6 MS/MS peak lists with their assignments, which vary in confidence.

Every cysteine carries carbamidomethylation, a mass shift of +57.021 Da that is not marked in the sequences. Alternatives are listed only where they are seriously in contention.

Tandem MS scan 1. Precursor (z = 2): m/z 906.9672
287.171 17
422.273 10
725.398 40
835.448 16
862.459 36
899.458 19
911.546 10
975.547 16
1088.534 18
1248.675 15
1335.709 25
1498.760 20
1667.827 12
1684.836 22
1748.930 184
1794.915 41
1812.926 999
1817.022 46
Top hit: GSGIYSSSVLHGM(+15.99)VFKK (confidence 90%)
Calculated mass: 1811.9240 Da
Matched intensity: 77%
Measured neutral mass: 1811.920 Da
Assigned peaks: y3+ +FKK = 422.273, y6+ +GM(+15.99)V = 725.398, y7+ +H = 862.459, y8+ +L = 975.547, y11+ +SSV = 1248.675, y12+ +S = 1335.709, y13+ +Y = 1498.760, b11+ = 1088.534, y8-CH4SO+ = 911.546, parent+ = 1812.926

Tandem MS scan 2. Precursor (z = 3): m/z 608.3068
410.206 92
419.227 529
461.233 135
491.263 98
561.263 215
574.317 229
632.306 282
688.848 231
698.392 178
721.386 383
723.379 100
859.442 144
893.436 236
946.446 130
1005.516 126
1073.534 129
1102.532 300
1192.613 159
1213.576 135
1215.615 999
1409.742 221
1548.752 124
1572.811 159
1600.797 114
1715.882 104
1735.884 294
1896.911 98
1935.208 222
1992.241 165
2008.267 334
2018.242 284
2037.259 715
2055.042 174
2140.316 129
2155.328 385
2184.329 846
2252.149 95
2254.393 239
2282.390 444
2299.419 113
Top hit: SYT(-18.01)LNAVSFHFLGEQK (confidence 55%); alternatively S(-18.01)YTLNAVSFHFLGEQK (confidence 30%); alternatively none of these (confidence 15%)
Measured neutral mass: 1821.899 Da
Assigned peaks under the best match: y4+ = 461.233, y5+ +L = 574.317, y6+ +F = 721.386, y8+ +FH = 1005.516, y12++ = 688.848, y14+ +T(-18.01)L = 1572.811, y15+ +Y = 1735.884, b5+ = 561.263, b6+ +A = 632.306, b10+ = 1102.532, b14+ = 1548.752, y15-H2O++ = 859.442

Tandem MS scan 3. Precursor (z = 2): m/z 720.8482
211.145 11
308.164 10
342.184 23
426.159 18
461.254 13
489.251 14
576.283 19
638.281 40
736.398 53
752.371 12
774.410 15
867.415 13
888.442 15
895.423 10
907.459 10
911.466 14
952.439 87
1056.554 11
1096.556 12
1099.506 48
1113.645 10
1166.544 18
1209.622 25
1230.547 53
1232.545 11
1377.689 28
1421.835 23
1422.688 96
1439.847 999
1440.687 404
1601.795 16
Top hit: PIMFSGGIGSM(+15.99)EAK (confidence 90%)
Calculated mass: 1439.6789 Da
Matched intensity: 35%
Measured neutral mass: 1439.682 Da
Assigned peaks: y6+ = 638.281, y10+ = 952.439, y11+ +F = 1099.506, y12+ +M = 1230.547, b2+ +PI = 211.145, b3+ +M = 342.184, b4+ +F = 489.251, b5+ +S = 576.283, y10-CH4SO+ = 888.442, y12-CH4SO+ = 1166.544, a4+ = 461.254, parent+ = 1440.687

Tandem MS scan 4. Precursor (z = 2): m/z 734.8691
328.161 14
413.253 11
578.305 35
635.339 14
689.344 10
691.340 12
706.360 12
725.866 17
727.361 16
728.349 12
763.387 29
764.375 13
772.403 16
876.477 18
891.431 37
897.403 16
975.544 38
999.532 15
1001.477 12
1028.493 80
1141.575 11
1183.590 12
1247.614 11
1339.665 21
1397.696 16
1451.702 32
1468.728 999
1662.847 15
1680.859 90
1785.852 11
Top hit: AGAQIHQSLLCDR (confidence 90%)
Calculated mass: 1467.7252 Da
Matched intensity: 75%
Measured neutral mass: 1467.724 Da
Assigned peaks: y7+ = 891.431, y8+ +H = 1028.493, y9+ +I = 1141.575, y12+ +GAQ = 1397.696, b4+ = 328.161, b6+ +IH = 578.305, b7+ +Q = 706.360, b7-NH3+ = 689.344, parent-H2O++ = 725.866, parent+ = 1468.728

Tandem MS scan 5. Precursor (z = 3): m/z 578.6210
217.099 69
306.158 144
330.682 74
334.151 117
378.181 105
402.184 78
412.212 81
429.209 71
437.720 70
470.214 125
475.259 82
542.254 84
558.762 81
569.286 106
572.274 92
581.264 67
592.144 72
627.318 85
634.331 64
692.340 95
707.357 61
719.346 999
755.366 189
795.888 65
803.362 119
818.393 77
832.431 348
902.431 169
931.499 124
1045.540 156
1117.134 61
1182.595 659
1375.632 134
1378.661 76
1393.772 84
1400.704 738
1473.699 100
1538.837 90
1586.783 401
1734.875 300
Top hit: FWFAHNVLFN(-17.03)VSNR (confidence 70%); alternatively none of these (confidence 30%)
Measured neutral mass: 1732.841 Da
Assigned peaks: y4+ = 475.259, y5+ +N(-17.03) = 572.274, y6+ +F = 719.346, y7+ +L = 832.431, y8+ +V = 931.499, y9+ +N = 1045.540, y10+ +H = 1182.595, y11++ +A = 627.318, y12+ +F = 1400.704, y13+ +W = 1586.783, b2+ +FW = 334.151, b6+ = 803.362, b6++ = 402.184, b7+ +V = 902.431, y12-NH3++ = 692.340, a2+ = 306.158, int(FAHN) = 470.214

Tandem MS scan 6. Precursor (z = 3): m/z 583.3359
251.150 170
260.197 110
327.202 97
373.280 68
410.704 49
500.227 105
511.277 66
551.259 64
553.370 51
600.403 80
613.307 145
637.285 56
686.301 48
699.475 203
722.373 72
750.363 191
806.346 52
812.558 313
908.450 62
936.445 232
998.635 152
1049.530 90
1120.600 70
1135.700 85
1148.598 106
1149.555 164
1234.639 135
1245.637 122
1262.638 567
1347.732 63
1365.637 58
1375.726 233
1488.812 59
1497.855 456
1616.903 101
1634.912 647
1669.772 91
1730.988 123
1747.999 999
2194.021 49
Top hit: LHSFQHWLVNLIIK (confidence 75%); alternatively none of these (confidence 25%)
Measured neutral mass: 1746.986 Da
Assigned peaks: y2+ +IK = 260.197, y3+ +I = 373.280, y5+ +NL = 600.403, y6+ +V = 699.475, y7+ +L = 812.558, y8+ +W = 998.635, y9+ +H = 1135.700, y12+ +SFQ = 1497.855, y13+ +H = 1634.912, b2+ +LH = 251.150, b5+ +SFQ = 613.307, b6+ +H = 750.363, b7+ +W = 936.445, b8+ +L = 1049.530, b9+ +V = 1148.598, b10+ +N = 1262.638, b11+ +L = 1375.726, b12+ +I = 1488.812, y13-H2O+ = 1616.903, a6+ = 722.373, a7+ = 908.450, a9+ = 1120.600, a10+ = 1234.639, a11+ = 1347.732, parent+ = 1747.999, int(LVN) = 327.202, int(HSFQ) = 500.227

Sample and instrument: Biological source: Mus musculus. The proteins underwent trypsin digestion. Instrument of acquisition: timsTOF Pro. Fragment m/z values are singly charged equivalents where a charge could be assigned, and as recorded otherwise.